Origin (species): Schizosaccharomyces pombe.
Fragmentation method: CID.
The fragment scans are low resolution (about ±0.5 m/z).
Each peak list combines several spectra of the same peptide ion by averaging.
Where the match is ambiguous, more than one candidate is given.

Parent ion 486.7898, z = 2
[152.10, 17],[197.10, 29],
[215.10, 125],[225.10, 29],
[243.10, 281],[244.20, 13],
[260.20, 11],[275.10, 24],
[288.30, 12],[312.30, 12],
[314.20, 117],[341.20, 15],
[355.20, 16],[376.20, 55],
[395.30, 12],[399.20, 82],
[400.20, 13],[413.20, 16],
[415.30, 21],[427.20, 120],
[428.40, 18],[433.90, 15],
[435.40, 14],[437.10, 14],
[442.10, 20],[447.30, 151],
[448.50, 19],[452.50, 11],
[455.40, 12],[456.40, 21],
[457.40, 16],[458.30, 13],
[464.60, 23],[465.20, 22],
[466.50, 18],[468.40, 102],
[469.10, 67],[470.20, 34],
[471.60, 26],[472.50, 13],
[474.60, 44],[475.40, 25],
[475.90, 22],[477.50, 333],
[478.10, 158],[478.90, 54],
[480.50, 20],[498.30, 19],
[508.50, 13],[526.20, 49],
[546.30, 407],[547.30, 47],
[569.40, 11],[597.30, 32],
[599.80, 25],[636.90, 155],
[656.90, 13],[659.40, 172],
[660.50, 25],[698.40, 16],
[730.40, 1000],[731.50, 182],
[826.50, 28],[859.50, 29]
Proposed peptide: LEAIVATGAK, 0.99
PTMs: none | Elemental formula: C43H77N11O14 | Calculated mass: 971.5651 Da | Bonds covered: 8 of 9 | Protein: Probable T-complex protein 1 subunit eta (cct7, P87153)
Annotated peaks: [(215.10, "a2"), (225.10, "b2-H2O"), (243.10, "b2"), (275.10, "y3"), (314.20, "b3"), (376.20, "y4"), (399.20, "a4"), (427.20, "b4"), (428.40, "b4 iso1"), (447.30, "y5"), (477.50, "precursor-H2O++"), (526.20, "b5"), (546.30, "y6"), (547.30, "y6 iso1"), (597.30, "b6"), (659.40, "y7"), (660.50, "y7 iso1"), (730.40, "y8"), (731.50, "y8 iso1"), (826.50, "b9"), (859.50, "y9")]